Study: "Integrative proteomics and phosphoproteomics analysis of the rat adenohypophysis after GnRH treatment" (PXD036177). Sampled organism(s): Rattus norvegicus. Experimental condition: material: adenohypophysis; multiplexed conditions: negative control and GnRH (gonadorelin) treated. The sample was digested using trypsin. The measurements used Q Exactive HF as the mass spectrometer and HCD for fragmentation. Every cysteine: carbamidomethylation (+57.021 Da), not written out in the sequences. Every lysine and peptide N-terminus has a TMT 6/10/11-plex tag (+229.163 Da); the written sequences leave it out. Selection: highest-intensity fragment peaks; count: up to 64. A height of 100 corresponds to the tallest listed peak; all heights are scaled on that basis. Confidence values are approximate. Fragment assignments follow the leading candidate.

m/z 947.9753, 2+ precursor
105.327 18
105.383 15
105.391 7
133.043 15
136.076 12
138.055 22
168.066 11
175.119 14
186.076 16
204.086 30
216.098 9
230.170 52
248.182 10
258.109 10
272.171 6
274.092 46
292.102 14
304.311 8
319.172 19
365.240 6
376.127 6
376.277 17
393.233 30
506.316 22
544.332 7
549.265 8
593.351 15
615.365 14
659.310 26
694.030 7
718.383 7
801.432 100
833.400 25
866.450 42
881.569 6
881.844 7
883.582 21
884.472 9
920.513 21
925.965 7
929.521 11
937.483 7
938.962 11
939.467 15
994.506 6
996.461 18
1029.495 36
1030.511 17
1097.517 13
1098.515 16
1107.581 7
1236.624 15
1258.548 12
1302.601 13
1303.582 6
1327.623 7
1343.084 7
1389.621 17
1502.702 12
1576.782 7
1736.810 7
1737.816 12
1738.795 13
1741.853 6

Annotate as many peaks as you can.
| m/z | ion |
|---|---|
| 175.119 | y1 +R |
| 319.172 | y3 +SG |
| 659.310 | y7 |
| 1029.495 | y11 |
| 1302.601 | y14 +GTD |
| 1389.621 | y15 +S |
| 1502.702 | y16 +L |
| 393.233 | b1 +Y |
| 506.316 | b2 +L |
| 593.351 | b3 +S |
| 866.450 | b6 +GTD |
| 937.483 | b7 +A |
| 994.506 | b8 +G |
| 1107.581 | b9 +L |
| 1236.624 | b10 +E |
| 1576.782 | b14 |
| 365.240 | a1 |
| 938.962 | prec-H2O 2+ |
| 939.467 | prec-NH3 2+ |
| 136.076 | imm. Y |
| 230.170 | whole tag |

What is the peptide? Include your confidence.
1) YLSGTDAGLEGGPESGR (99%)

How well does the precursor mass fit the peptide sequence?
The expected m/z is 947.9708, making the error +4.7 ppm.

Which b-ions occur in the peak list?
b1, b2, b3, b6, b7, b8, b9, b10 and b14.

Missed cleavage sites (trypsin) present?
The peptide contains none.